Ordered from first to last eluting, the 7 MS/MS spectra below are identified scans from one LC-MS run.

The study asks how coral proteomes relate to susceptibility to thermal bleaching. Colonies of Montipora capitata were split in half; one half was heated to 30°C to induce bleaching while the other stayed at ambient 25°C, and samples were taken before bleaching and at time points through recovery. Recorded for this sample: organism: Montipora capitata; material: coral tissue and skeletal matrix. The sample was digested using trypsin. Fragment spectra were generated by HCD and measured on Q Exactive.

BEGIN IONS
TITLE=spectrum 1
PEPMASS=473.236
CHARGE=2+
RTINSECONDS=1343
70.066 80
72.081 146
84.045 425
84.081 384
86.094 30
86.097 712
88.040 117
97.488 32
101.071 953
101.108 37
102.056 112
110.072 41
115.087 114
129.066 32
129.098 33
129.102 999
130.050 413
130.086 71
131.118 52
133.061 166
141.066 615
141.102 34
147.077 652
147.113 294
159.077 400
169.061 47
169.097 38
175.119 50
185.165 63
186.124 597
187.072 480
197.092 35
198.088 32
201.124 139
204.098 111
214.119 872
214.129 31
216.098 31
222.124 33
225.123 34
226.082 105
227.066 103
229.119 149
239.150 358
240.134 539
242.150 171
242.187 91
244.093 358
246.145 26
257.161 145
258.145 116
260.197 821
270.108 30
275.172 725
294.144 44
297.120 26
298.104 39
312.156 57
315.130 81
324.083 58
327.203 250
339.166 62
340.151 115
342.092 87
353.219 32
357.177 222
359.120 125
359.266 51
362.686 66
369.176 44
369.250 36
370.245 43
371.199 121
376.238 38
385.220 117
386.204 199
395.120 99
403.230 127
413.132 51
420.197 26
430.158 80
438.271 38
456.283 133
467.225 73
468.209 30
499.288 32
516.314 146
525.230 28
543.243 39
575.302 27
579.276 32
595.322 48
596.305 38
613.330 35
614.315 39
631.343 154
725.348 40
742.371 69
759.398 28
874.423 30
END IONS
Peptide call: ADQDLQKQ - 0.99
Explained intensity: 45% | Bond coverage: 7 of 7
Labelled peaks: 84.045 [imm. Q-NH3], 84.081 [imm. K-NH3], 86.097 [imm. L/I], 88.040 [imm. D], 101.071 [imm. Q], 101.108 [imm. K], 129.066 [y1-H2O], 130.050 [y1-NH3], 147.077 [y1], 159.077 [a2], 169.061 [b2-H2O], 187.072 [b2], 257.161 [y2-H2O], 258.145 [y2-NH3], 275.172 [y2], 297.120 [b3-H2O], 298.104 [b3-NH3], 315.130 [b3], 357.177 [int(QDL)], 359.120 [int(DQD)], 370.245 [int(LQK)], 371.199 [y6-H2O^2], 385.220 [y3-H2O], 386.204 [y3-NH3], 403.230 [y3], 413.132 [b4-NH3], 430.158 [b4], 499.288 [y4-NH3], 516.314 [y4], 525.230 [b5-H2O], 543.243 [b5], 613.330 [y5-H2O], 614.315 [y5-NH3], 631.343 [y5], 742.371 [y6-NH3], 759.398 [y6], 874.423 [y7]

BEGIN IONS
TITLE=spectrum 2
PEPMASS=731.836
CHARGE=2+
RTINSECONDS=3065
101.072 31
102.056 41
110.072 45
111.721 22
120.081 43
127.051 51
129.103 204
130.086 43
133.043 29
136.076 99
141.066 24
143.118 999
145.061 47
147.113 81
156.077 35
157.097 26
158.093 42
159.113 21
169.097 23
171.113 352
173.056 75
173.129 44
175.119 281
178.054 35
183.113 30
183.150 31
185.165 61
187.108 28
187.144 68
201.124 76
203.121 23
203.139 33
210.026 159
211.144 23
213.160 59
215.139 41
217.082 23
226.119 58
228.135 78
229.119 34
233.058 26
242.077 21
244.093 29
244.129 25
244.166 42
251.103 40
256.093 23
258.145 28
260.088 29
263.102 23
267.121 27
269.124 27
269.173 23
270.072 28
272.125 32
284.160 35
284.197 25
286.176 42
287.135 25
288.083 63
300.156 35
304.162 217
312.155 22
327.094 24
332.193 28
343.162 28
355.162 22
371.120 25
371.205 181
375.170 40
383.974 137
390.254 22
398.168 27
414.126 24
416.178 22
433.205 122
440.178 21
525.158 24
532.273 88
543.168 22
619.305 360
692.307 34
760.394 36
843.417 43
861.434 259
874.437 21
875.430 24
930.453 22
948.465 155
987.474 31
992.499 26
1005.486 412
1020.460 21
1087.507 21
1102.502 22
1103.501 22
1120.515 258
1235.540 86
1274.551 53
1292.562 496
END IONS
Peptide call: AVGDDGSELSVEER - 0.99
Explained intensity: 70% | Bond coverage: 11 of 13
Labelled peaks: 102.056 [imm. E], 127.051 [int(GS-H2O)], 129.103 [int(VG-CO)], 143.118 [a2], 145.061 [int(GS)], 157.097 [int(VG)], 158.093 [y1-NH3], 159.113 [int(SV-CO)], 169.097 [int(SV-H2O)], 171.113 [b2], 173.056 [int(GD)], 173.129 [int(LS-CO)], 175.119 [y1], 183.113 [int(LS-H2O)], 187.108 [int(SV)], 201.124 [int(LS)], 217.082 [int(SE)], 228.135 [b3], 229.119 [int(VE)], 242.077 [int(DGS-H2O)], 260.088 [int(DGS)], 272.125 [int(VGD)], 287.135 [y2-NH3], 288.083 [int(GDD)], 304.162 [y2], 343.162 [b4], 416.178 [y3-NH3], 433.205 [y3], 440.178 [b5-H2O], 532.273 [y4], 619.305 [y5], 843.417 [y7-H2O], 861.434 [y7], 930.453 [y8-H2O], 948.465 [y8], 987.474 [y9-H2O], 1005.486 [y9], 1102.502 [y10-H2O], 1103.501 [y10-H2O M+1], 1120.515 [y10], 1235.540 [y11], 1274.551 [y12-H2O], 1292.562 [y12]

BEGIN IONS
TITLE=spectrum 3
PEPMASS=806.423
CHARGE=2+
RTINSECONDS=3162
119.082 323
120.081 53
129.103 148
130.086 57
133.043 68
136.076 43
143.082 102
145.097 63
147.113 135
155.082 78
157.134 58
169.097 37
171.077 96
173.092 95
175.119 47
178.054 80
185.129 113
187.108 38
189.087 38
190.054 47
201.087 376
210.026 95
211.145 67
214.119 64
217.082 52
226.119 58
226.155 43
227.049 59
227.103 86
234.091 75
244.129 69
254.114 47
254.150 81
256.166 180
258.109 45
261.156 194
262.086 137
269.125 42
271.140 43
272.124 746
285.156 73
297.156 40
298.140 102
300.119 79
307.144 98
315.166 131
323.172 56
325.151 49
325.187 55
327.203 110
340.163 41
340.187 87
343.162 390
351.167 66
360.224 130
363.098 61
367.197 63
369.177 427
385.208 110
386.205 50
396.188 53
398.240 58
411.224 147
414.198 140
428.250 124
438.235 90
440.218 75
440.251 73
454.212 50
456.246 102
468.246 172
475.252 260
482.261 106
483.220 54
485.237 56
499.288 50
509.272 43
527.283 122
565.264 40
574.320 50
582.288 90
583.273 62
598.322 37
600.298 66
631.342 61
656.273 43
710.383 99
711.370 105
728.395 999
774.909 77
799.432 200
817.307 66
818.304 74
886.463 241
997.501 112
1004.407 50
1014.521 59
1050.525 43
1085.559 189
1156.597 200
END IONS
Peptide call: AEAALAAQSAPGVDVNK - 0.99
Explained intensity: 67% | Bond coverage: 15 of 16
Labelled peaks: 129.103 [y1-H2O], 130.086 [y1-NH3], 143.082 [int(AA)], 147.113 [y1], 155.082 [int(PG)], 157.134 [int(AL-CO)], 169.097 [int(AP)], 173.092 [a2], 185.129 [int(AL)], 201.087 [b2], 214.119 [int(VN)], 226.119 [int(APG)], 244.129 [a3], 254.114 [b3-H2O], 254.150 [int(PGV)], 256.166 [int(AAL)], 261.156 [y2], 271.140 [int(AAQ)], 272.124 [b3], 315.166 [a4], 325.151 [b4-H2O], 325.187 [int(APGV)], 327.203 [int(AALA)], 343.162 [b4], 360.224 [y3], 369.177 [int(PGVD)], 385.208 [int(EAAL)], 428.250 [a5], 438.235 [b5-H2O], 456.246 [b5], 468.246 [int(PGVDV)], 475.252 [y4], 499.288 [a6], 509.272 [b6-H2O], 527.283 [b6], 574.320 [y5], 582.288 [int(PGVDVN)], 598.322 [b7], 631.342 [y6], 710.383 [y7-H2O], 711.370 [y7-NH3], 728.395 [y7], 799.432 [y8], 886.463 [y9], 997.501 [y10-NH3], 1014.521 [y10], 1085.559 [y11], 1156.597 [y12]

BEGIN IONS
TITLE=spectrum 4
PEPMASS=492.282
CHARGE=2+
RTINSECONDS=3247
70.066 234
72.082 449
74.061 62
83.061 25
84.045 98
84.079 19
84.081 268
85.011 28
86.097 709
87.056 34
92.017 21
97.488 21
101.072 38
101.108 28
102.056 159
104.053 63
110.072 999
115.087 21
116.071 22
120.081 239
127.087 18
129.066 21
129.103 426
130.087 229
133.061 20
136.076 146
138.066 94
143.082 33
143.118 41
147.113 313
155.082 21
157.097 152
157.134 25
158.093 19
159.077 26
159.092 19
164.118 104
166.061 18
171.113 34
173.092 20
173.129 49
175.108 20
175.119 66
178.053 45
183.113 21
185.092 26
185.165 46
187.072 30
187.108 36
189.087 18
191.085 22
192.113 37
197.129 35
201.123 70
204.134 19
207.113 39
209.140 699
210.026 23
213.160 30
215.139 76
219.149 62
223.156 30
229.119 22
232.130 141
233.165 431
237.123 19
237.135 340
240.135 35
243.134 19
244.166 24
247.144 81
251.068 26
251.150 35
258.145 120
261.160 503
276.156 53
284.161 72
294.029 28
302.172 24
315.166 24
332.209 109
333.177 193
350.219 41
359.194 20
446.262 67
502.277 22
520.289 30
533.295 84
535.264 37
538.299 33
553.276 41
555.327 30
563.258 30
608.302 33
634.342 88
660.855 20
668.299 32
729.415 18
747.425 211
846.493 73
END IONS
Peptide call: HIVTSLGEK - 0.99
Explained intensity: 48% | Bond coverage: 8 of 8
Labelled peaks: 72.082 [imm. V], 74.061 [imm. T], 84.045 [imm. E-H2O], 84.081 [imm. K-NH3], 86.097 [imm. L/I], 101.108 [imm. K], 102.056 [imm. E], 110.072 [imm. H], 129.103 [y1-H2O], 130.087 [y1-NH3], 147.113 [y1], 223.156 [a2], 251.150 [b2], 258.145 [y2-H2O], 276.156 [y2], 284.161 [int(TSL-H2O)], 302.172 [int(TSL)], 315.166 [y3-H2O], 332.209 [b3-H2O], 333.177 [y3], 350.219 [b3], 359.194 [int(TSLG)], 446.262 [y4], 520.289 [b5-H2O], 533.295 [y5], 538.299 [b5], 634.342 [y6], 846.493 [y8]

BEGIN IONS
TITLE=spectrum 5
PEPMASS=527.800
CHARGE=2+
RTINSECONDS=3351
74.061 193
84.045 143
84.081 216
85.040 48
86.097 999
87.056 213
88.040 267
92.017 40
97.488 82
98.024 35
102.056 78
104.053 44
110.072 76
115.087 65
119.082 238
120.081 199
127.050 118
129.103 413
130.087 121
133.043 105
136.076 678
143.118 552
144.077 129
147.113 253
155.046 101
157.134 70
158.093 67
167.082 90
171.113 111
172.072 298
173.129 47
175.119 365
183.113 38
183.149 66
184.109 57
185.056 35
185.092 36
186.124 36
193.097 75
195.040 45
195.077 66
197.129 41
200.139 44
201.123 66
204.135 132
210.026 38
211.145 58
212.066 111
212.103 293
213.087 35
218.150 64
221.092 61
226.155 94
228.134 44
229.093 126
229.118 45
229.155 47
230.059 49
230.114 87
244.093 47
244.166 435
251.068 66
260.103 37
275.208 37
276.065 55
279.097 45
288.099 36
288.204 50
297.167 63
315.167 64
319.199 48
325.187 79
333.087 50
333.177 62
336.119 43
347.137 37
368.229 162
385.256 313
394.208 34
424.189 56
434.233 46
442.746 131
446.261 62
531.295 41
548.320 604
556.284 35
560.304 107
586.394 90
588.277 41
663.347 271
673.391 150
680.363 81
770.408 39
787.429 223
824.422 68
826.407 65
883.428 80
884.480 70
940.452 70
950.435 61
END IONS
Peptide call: GLPNLNTTPK - 0.99
Explained intensity: 36% | Bond coverage: 7 of 9
Labelled peaks: 74.061 [imm. T], 84.081 [imm. K-NH3], 86.097 [imm. L/I], 87.056 [imm. N], 129.103 [y1-H2O], 130.087 [y1-NH3], 143.118 [a2], 147.113 [y1], 171.113 [b2], 226.155 [y2-H2O], 244.166 [y2], 325.187 [int(LPN)], 434.233 [y8-NH3^2], 442.746 [y8^2], 446.261 [y4], 560.304 [y5], 673.391 [y6], 770.408 [y7-NH3], 787.429 [y7], 884.480 [y8]
Likely co-fragmented peptide: NGGYDYPLR (2+), giving 172.072 [b2], 175.119 [y1], 229.093 [b3], 288.204 [y2], 385.256 [y3], 548.320 [y4], 663.347 [y5], 826.407 [y6], 883.428 [y7], 940.452 [y8]

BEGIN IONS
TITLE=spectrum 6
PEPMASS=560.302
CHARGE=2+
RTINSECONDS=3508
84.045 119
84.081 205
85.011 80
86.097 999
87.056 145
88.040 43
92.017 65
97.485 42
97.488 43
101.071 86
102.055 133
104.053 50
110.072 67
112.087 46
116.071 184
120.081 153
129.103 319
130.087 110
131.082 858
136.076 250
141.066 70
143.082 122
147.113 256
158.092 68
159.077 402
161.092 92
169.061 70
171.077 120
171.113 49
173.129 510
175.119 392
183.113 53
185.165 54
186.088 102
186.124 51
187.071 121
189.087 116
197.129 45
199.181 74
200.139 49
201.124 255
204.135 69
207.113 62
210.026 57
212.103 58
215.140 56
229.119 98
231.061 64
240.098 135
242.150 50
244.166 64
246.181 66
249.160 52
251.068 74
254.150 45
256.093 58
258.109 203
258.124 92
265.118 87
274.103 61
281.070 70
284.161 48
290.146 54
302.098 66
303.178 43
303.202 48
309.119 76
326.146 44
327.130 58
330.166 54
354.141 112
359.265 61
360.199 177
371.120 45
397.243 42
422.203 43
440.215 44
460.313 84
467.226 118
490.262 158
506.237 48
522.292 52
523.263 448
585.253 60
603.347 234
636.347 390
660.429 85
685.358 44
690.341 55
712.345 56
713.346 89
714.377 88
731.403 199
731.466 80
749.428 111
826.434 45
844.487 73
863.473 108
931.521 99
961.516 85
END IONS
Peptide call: SADDASLTLVK - 0.99
Explained intensity: 32% | Bond coverage: 8 of 10
Labelled peaks: 84.081 [imm. K-NH3], 86.097 [imm. L/I], 88.040 [imm. D], 129.103 [y1-H2O], 130.087 [y1-NH3], 131.082 [a2], 141.066 [b2-H2O], 147.113 [y1], 159.077 [b2], 246.181 [y2], 256.093 [b3-H2O], 274.103 [b3], 302.098 [int(ADD)], 359.265 [y3], 371.120 [b4-H2O], 460.313 [y4], 660.429 [y6], 731.466 [y7], 961.516 [y9]
Likely co-fragmented peptide: EGANLLYGGAR (2+), giving 175.119 [y1], 187.071 [b2], 258.109 [b3], 303.178 [y3], 360.199 [y4], 523.263 [y5], 636.347 [y6], 749.428 [y7], 863.473 [y8]

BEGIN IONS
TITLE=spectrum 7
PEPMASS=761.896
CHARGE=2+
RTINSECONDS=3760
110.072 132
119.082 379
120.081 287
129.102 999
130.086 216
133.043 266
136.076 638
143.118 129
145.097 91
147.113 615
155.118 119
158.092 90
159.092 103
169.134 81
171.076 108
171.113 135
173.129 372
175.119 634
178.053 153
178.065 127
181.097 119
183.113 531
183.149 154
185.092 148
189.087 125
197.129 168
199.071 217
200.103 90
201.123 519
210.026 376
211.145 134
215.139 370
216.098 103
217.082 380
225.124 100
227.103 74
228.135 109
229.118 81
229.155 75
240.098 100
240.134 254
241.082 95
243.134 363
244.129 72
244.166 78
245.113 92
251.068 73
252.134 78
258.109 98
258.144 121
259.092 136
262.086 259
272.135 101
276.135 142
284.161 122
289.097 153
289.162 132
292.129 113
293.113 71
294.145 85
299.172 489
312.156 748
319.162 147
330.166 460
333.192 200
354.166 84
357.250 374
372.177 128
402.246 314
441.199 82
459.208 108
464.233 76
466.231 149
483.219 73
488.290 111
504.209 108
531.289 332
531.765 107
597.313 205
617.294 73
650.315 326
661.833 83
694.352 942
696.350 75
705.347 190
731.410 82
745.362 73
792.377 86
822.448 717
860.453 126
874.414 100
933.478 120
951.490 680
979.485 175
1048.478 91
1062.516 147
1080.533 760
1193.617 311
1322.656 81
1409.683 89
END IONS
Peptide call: LSELEEKYEINR - 0.99
Explained intensity: 55% | Bond coverage: 11 of 11
Labelled peaks: 136.076 [imm. Y], 158.092 [y1-NH3], 173.129 [a2], 175.119 [y1], 183.113 [b2-H2O], 189.087 [int(SE-CO)], 199.071 [int(SE-H2O)], 201.123 [b2], 215.139 [int(EL-CO)], 217.082 [int(SE)], 225.124 [int(EL-H2O)], 228.135 [int(IN)], 240.134 [int(EK-H2O)], 241.082 [int(EE-H2O)], 243.134 [int(EL)], 258.144 [int(EK)], 259.092 [int(EE)], 272.135 [y2-NH3], 289.162 [y2], 293.113 [int(YE)], 312.156 [b3-H2O], 330.166 [b3], 354.166 [int(ELE-H2O)], 372.177 [int(ELE)], 402.246 [y3], 459.208 [int(SELE)], 531.289 [y4], 531.765 [y8-H2O^2], 597.313 [y9^2], 661.833 [y10^2], 694.352 [y5], 696.350 [y11-H2O^2], 705.347 [y11^2], 822.448 [y6], 933.478 [y7-H2O], 951.490 [y7], 1062.516 [y8-H2O], 1080.533 [y8], 1193.617 [y9], 1322.656 [y10], 1409.683 [y11]